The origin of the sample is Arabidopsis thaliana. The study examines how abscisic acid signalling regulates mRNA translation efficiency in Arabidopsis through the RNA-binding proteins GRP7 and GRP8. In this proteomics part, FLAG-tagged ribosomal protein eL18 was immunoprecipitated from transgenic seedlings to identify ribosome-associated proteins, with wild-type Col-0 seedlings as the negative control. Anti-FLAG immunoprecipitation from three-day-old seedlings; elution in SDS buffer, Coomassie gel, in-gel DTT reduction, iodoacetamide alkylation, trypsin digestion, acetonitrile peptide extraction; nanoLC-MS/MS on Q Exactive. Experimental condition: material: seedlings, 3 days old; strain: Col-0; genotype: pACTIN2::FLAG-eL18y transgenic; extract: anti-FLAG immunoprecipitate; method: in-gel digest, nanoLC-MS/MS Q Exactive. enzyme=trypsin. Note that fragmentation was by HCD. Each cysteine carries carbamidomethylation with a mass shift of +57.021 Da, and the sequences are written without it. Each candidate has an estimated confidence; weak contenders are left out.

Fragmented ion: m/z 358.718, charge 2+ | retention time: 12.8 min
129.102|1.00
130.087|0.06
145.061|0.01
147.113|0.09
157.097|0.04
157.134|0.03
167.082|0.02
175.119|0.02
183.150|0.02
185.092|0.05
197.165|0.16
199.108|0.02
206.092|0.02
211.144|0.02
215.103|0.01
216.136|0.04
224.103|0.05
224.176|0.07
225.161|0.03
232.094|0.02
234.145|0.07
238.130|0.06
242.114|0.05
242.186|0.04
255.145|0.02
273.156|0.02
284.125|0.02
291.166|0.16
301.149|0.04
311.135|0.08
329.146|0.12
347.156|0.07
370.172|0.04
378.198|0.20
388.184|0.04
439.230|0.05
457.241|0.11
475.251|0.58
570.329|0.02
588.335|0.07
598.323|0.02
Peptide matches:
* KLPSGSK: 99%
Mods: none; Formula: C31H57N9O10; Backbone bonds with an ion: 6 of 6; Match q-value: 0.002; Neutral mass: 715.421 Da; Residues whose order the peaks leave open: none
Peak assignments:
m/z 147.11: y1
m/z 234.15: y2
m/z 291.17: y3
m/z 378.20: y4
m/z 475.25: y5
m/z 238.13: y5 2+
m/z 588.34: y6
m/z 242.19: b2
m/z 570.33: b6
m/z 129.10: y1-H2O
m/z 130.09: y1-NH3
m/z 216.14: y2-H2O
m/z 273.16: y3-H2O
m/z 457.24: y5-H2O
m/z 224.18: b2-H2O
m/z 225.16: b2-NH3
m/z 145.06: int. SG
m/z 157.10: int. PS-CO
m/z 167.08: int. PS-H2O
m/z 183.15: int. LP-CO
m/z 185.09: int. PS
m/z 211.14: int. LP
m/z 224.10: int. PSG-H2O
m/z 232.09: int. SGS
m/z 242.11: int. PSG
m/z 329.15: int. PSGS